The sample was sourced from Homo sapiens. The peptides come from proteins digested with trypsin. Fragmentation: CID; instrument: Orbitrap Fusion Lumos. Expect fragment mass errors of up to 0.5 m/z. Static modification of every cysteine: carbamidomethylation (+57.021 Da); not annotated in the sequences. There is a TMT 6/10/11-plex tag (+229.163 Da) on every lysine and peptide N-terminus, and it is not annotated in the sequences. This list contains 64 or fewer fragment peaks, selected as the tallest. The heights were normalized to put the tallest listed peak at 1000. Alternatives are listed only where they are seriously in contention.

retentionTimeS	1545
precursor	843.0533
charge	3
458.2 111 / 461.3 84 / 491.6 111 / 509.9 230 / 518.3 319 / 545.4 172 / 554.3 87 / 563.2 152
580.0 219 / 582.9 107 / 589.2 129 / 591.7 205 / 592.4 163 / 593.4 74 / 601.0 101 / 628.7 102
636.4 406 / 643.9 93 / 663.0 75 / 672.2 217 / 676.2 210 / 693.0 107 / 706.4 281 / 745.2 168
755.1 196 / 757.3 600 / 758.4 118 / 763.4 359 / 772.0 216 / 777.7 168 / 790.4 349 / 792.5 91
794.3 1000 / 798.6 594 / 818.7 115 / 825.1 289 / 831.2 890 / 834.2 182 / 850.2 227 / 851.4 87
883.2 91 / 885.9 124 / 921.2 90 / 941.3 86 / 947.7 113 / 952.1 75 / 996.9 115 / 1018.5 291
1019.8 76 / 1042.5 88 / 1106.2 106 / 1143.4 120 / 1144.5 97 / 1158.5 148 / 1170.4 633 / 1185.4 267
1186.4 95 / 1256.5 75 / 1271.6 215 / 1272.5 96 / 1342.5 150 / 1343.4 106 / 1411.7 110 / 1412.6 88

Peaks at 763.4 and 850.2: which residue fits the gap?
Between the peaks lies a gap of 86.8, matching serine (S), for which the residue mass is 87.0.

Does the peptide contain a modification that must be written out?
Yes. Modification entry: phosphorylation on S13.

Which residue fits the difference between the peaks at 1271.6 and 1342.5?
A gap of 70.9 fits alanine (A), residue mass 71.0.

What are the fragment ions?
- 458.2: b2
- 461.3: y5 or y11++
- 509.9: y12++
- 518.3: y6
- 545.4: b3
- 580.0: y14-H3PO4++
- 589.2: y7
- 628.7: y14++
- 636.4: b11++
- 643.9: y16-H3PO4++
- 663.0: b12-H2O++
- 672.2: b12++
- 676.2: y8
- 693.0: y16++
- 706.4: b13-H3PO4++
- 755.1: b14-H3PO4++ or b13++
- 757.3: b5
- 758.4: b5 M+1
- 763.4: y9
- 790.4: b15-H3PO4++
- 794.3: y18++
- 834.2: b16-H3PO4++
- 850.2: y10
- 851.4: y10 M+1
- 883.2: b16++
- 885.9: y20++
- 921.2: y11 or b18-H3PO4++
- 941.3: b7
- 1018.5: y12
- 1042.5: b8
- 1106.2: b22++
- 1143.4: b9
- 1144.5: b9 M+1
- 1158.5: y14-H3PO4
- 1185.4: y13
- 1186.4: y13 M+1
- 1256.5: y14
- 1271.6: b11
- 1272.5: b11 M+1
- 1342.5: b12
- 1343.4: b12 M+1
- 1411.7: b13-H3PO4
- 1412.6: b13-H3PO4 M+1

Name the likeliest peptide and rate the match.
EVSPDPSTTGAAS(+79.97)PASSSAGGSAAR
Match confidence: high, 99%